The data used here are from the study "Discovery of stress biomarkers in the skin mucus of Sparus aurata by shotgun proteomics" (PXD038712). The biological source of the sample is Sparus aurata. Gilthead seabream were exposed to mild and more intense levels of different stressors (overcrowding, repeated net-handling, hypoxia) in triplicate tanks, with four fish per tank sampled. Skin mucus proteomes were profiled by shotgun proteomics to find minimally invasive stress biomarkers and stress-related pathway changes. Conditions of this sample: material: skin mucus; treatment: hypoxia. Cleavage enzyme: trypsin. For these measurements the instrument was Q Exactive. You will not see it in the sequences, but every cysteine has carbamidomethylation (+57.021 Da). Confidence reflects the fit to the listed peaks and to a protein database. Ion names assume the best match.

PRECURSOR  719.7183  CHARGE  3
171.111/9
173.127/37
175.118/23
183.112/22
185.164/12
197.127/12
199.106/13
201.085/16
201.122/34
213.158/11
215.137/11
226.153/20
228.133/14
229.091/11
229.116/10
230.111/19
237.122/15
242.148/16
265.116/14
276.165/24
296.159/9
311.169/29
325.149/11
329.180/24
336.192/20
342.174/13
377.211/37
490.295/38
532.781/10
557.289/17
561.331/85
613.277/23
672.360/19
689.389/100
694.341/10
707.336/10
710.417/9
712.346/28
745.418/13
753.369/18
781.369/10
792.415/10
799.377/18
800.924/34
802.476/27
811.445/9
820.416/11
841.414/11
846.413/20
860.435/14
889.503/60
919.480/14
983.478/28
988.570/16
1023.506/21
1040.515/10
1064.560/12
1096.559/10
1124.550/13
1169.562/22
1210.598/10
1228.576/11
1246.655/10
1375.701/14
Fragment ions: 175.12: y1 +R | 276.17: y2 +T | 377.21: y3 +T | 490.30: y4 +I | 561.33: y5 +A | 689.39: y6 +Q | 802.48: y7 +L | 889.50: y8 +S | 988.57: y9 +V | 1246.66: y11 +EE | 1375.70: y12 +E | 800.92: y14++ +PK | 201.12: b2 +VT | 329.18: b3 +Q | 557.29: b5 +LD | 1040.52: b9 | 1169.56: b10 +E | 672.36: y6-NH3 | 336.19: y6-H2O++ | 792.42: y14-NH3++ | 183.11: b2-H2O | 311.17: b3-H2O | 173.13: a2 | 197.13: int. IT-H2O | 215.14: int. IT | 226.15: int. PK | 229.12: int. LD | 230.11: int. TQ | 242.15: int. QL | 613.28: int. PKEEE | 712.35: int. PKEEEV
Match: VTQLDPKEEEVSLQAITTR (very strong, 99%)
Mods: none
Formula: C92H157N25O34
Calculated monoisotopic mass: 2156.1325 Da
Explained intensity: 66%
Backbone bonds with an ion: 15 of 18
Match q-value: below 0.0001
Taxon: Sparus aurata
Observed mass: 2156.133 Da